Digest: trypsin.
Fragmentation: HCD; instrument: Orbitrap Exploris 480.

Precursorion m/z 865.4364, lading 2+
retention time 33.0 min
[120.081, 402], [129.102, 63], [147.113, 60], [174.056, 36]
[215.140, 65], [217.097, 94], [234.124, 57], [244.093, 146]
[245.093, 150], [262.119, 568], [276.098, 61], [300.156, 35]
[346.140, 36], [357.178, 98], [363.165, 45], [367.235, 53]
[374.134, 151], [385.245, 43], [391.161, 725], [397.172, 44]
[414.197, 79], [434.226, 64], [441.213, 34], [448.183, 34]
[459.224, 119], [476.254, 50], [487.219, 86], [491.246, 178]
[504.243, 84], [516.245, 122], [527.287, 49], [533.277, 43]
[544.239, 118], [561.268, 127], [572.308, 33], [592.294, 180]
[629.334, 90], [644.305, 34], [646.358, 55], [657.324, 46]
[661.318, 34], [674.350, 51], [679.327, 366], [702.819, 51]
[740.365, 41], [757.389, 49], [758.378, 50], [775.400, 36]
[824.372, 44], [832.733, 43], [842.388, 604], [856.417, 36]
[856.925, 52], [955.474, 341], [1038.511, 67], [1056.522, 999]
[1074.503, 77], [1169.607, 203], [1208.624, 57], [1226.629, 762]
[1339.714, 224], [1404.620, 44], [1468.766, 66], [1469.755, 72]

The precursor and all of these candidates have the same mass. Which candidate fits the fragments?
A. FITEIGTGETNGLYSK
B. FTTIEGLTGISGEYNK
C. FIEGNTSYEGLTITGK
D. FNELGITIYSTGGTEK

Option D.

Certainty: firm, 99%
Assignments: 1056.522: y10+; 1226.629: y12+; 391.161: b3+; 842.388: y8+; 262.119: b2+; 120.081: F immonium; 679.327: y7+; 955.474: y9+; 1339.714: y13+; 1169.607: y11+; 592.294: y6+; 491.246: y5+; 374.134: b3-NH3+; 245.093: b2-NH3+; 244.093: int(NE); 561.268: b5+; 544.239: b5-NH3+; 357.178: int(NEL); 487.219: b4-NH3+; 504.243: b4+; 414.197: int(NELG); 1038.511: y10-H2O+; 1468.766: y14+; 215.140: int(IT); 434.226: y4+; 129.102: y1-H2O+; 147.113: y1+; 234.124: a2+; 1208.624: y12-H2O+; 646.358: a6+; 856.925: p-NH3++; 674.350: b6+; 476.254: a4+; 758.378: b7-NH3+; 757.389: b7-H2O+; 657.324: b6-NH3+; 363.165: a3+; 824.372: y8-H2O+; 385.245: int(LGIT); 775.400: b7+; 300.156: int(ELG); 661.318: y7-H2O+